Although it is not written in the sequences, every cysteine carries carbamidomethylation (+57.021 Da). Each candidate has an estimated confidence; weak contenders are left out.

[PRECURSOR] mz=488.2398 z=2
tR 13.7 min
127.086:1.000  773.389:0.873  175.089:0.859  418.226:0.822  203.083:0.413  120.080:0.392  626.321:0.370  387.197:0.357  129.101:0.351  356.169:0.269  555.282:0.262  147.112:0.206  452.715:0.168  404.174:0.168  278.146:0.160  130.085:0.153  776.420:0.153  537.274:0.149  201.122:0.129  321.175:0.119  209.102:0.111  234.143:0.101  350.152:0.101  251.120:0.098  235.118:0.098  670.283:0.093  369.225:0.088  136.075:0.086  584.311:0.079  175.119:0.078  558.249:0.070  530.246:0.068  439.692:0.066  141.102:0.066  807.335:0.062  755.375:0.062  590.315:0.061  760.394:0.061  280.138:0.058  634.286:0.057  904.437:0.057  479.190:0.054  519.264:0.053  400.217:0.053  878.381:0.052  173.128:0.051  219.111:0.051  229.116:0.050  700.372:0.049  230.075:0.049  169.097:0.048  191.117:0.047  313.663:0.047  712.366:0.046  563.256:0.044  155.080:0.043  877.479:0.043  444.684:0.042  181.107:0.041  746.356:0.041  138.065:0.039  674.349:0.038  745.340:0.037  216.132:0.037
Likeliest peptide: AMFAHPSSK (secure)
Elemental formula: C43H66N12O12S; Explained intensity: 68%; Bond coverage: 8 of 8; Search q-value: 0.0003; Neutral mass: 974.465 Da
Peak assignments: 147.112 -> y1 +K, 234.143 -> y2 +S, 321.175 -> y3 +S, 418.226 -> y4 +P, 555.282 -> y5 +H, 278.146 -> y5^2+, 626.321 -> y6 +A, 313.663 -> y6^2+, 773.389 -> y7 +F, 387.197 -> y7^2+, 904.437 -> y8 +M, 452.715 -> y8^2+, 203.083 -> b2 +AM, 350.152 -> b3 +F, 558.249 -> b5 +AH, 129.101 -> y1-18, 130.085 -> y1-17, 216.132 -> y2-18, 400.217 -> y4-18, 537.274 -> y5-18, 755.375 -> y7-18, 175.089 -> a2, 181.107 -> int(AH-28), 191.117 -> int(FA-28), 209.102 -> int(AH), 219.111 -> int(FA), 235.118 -> int(HP), 356.169 -> int(FAH), 120.080 -> F immonium

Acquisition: Protease used: trypsin. Recorded with HCD fragmentation (instrument: Orbitrap Exploris 480).